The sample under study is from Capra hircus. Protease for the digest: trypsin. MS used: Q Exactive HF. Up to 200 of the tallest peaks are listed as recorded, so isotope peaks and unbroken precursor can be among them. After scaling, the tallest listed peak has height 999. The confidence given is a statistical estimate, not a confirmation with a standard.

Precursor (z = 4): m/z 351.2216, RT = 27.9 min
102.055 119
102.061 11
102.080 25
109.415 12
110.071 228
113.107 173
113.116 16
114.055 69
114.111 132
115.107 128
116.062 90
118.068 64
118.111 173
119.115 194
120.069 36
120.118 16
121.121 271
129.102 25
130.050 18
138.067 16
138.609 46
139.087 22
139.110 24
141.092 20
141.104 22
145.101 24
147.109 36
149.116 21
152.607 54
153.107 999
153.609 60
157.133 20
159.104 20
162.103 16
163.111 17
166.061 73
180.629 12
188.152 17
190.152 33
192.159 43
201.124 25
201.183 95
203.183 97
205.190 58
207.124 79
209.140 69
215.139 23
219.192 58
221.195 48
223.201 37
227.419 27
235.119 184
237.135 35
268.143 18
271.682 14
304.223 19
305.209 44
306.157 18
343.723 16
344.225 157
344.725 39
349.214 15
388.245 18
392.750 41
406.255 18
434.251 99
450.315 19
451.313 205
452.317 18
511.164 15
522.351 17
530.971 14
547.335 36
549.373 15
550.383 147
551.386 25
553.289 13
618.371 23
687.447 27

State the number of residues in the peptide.
Residues: 7.

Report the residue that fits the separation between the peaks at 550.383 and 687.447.
Observed 137.064, residue mass 137.059, matched to histidine (H).

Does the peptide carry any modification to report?
Yes, this peptide carries an iTRAQ 8-plex tag on the N-terminus and an iTRAQ 8-plex tag on K7.

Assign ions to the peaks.
y1+ +K[+304.2054] 451.313 | y2+ +V 550.383 | y3+ +H 687.447 | y3++ 344.225 | y4++ +P 392.750 | b1+ +[+304.2054]-E 434.251 | b2+ +L 547.335 | b3+ +A 618.371 | a1+ 406.255 | immonium E 102.055 | immonium H 110.071 | whole tag 305.209 | tag reporter 113.107 | tag reporter 113.116 | tag reporter 114.111 | tag reporter 115.107 | tag reporter 118.111 | tag reporter 119.115 | tag reporter 120.118 | tag reporter 121.121 | y3++ iso1 344.725 | y1+ iso1 452.317 | y2+ iso1 551.386

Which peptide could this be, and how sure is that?
[+304.2054]-ELAPHVK[+304.2054] - 99%

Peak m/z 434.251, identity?
Peak m/z 434.251 -> b1+: the first residue (E), charge 1+.

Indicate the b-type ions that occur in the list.
b1, b2 and b3.

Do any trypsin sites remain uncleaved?
None.